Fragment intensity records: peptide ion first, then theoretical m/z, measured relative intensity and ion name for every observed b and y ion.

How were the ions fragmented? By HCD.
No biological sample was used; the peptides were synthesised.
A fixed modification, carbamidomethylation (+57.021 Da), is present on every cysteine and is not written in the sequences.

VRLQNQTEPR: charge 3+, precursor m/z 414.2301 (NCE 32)
136.589 ... 2% <y2²⁺>, 175.119 ... 19% <y1>, 249.163 ... 2% <b4²⁺>, 256.177 ... 15% <b2>
272.172 ... 100% <y2>, 306.185 ... 7% <b5²⁺>, 369.261 ... 9% <b3>, 370.214 ... 1% <b6²⁺>
401.214 ... 14% <y3>, 497.319 ... 31% <b4>, 502.262 ... 38% <y4>, 571.307 ... 1% <y9²⁺>
611.362 ... 19% <b5>, 630.321 ... 6% <y5>, 739.421 ... 3% <b6>, 744.363 ... 2% <y6>

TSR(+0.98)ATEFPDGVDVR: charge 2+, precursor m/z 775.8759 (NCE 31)
175.119 ... 6% <y1>, 189.087 ... 11% <b2>, 274.187 ... 52% <y2>, 346.172 ... 17% <b3>
379.196 ... 2% <y7²⁺>, 389.214 ... 8% <y3>, 417.209 ... 8% <b4>, 452.730 ... 2% <y8²⁺>
488.283 ... 1% <y4>, 545.304 ... 32% <y5>, 647.299 ... 2% <b6>, 660.331 ... 6% <y6>
757.384 ... 100% <y7>, 904.452 ... 52% <y8>, 1033.495 ... 24% <y9>, 1134.543 ... 41% <y10>
1205.580 ... 35% <y11>

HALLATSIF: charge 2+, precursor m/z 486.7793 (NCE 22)
166.086 ... 100% <y1>, 279.170 ... 19% <y2>, 304.182 ... 2% <b6²⁺>, 322.187 ... 2% <b3>
347.698 ... 8% <b7²⁺>, 366.202 ... 2% <y3>, 404.240 ... 5% <b8²⁺>, 435.271 ... 5% <b4>
467.250 ... 1% <y4>, 506.309 ... 11% <b5>, 607.356 ... 13% <b6>, 694.388 ... 100% <b7>
807.472 ... 46% <b8>